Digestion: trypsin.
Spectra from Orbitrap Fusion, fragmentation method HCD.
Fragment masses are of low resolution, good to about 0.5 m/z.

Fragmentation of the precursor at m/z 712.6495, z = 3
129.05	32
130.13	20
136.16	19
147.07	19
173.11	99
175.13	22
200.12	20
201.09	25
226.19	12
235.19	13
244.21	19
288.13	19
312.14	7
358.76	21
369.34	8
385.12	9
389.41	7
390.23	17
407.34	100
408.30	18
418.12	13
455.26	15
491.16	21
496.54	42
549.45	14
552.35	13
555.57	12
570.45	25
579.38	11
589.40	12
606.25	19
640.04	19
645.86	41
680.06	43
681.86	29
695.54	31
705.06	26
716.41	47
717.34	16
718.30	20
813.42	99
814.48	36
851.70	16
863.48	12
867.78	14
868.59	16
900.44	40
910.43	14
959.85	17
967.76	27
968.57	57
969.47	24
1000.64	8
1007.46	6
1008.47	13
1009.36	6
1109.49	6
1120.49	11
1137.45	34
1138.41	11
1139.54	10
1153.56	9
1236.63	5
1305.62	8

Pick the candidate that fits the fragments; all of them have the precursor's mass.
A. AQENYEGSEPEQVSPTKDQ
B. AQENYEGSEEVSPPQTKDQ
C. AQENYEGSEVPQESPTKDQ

The answer is B. b and y ions that find a matching peak: 7 for A, 14 for B and 7 for C.

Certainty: 99%
Fragment ions: 147.07 is y1, 390.23 is y3, 491.16 is y4, 716.41 is y6, 358.76 is y6^2, 813.42 is y7, 407.34 is y7^2, 900.44 is y8, 200.12 is b2, 606.25 is b5, 1008.47 is b9, 1137.45 is b10, 1236.63 is b11, 129.05 is y1-H2O, 312.14 is b3-NH3, 718.30 is b6-NH3, 1305.62 is b12-H2O, 1109.49 is a10, 136.16 is immonium Y, 814.48 is y7+i, 1009.36 is b9+i, 1138.41 is b10+i